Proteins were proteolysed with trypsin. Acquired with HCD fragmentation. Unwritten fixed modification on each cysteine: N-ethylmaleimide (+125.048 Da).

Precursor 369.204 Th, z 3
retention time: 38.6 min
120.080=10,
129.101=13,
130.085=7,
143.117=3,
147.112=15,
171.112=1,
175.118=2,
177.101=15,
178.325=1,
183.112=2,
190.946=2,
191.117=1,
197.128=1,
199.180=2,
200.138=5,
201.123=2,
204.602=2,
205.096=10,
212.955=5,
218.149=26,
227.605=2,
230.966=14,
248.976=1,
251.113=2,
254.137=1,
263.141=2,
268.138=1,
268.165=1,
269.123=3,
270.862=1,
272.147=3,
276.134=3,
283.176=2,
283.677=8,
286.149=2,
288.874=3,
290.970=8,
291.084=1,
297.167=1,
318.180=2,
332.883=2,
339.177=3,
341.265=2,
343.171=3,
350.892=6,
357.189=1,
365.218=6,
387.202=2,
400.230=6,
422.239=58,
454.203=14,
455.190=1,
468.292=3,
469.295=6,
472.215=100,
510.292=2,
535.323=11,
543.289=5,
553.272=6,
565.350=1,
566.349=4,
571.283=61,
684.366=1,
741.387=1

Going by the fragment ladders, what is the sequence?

Taking the precursor at m/z 369.204 with its charge of 3+, we get a neutral mass of 1104.590 Da.

y ladder, starting at 19.018 for water plus a proton, read from the C-terminus:
y1 147.112: +128.094 = K
y2 218.149: +71.037 = A
y3 365.218: +147.069 = F
y4 422.239: +57.021 = G
y5 535.323: +113.084 = L/I
MH+ - last y ion: 570.27 = residues not identified by this step

Take a proton (1.007) as the start and read the b series from the N-terminus:
b2 286.149: +285.142 = tentatively E + R, or V + W, order unknown
b3 357.189: +71.040 = A
b4 472.215: +115.026 = D
b5 571.283: +99.068 = V
b6 684.366: +113.083 = L/I
b7 741.387: +57.021 = G
(MH+ - H2O) less the final b ion: 346.20 = residues not identified by this step

Reading, N- to C-terminus: (285.142 Da)ADVLGFAK (unresolved stretches are given as masses). L = Leu or Ile.

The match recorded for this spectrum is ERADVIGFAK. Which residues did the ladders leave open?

285.142 = ER (calculated 285.144)
Its calculated mass is 1104.593 Da, and the precursor gives 1104.590.

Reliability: secure
Marked peaks:
147.112: y1+
218.149: y2+
365.218: y3+
183.112: y3++
422.239: y4+
535.323: y5+
268.165: y5++
286.149: b2+
357.189: b3+
472.215: b4+
571.283: b5+
684.366: b6+
741.387: b7+
129.101: y1-H2O+
130.085: y1-NH3+
200.138: y2-H2O+
201.123: y2-NH3+
268.138: b2-H2O+
269.123: b2-NH3+
339.177: b3-H2O+
454.203: b4-H2O+
455.190: b4-NH3+
227.605: b4-H2O++
553.272: b5-H2O+
543.289: a5+
143.117: int. IG-CO
171.112: int. IG
177.101: int. GF-CO
205.096: int. GF
276.134: int. GFA
318.180: int. IGF
343.171: int. RAD
120.080: Imm-F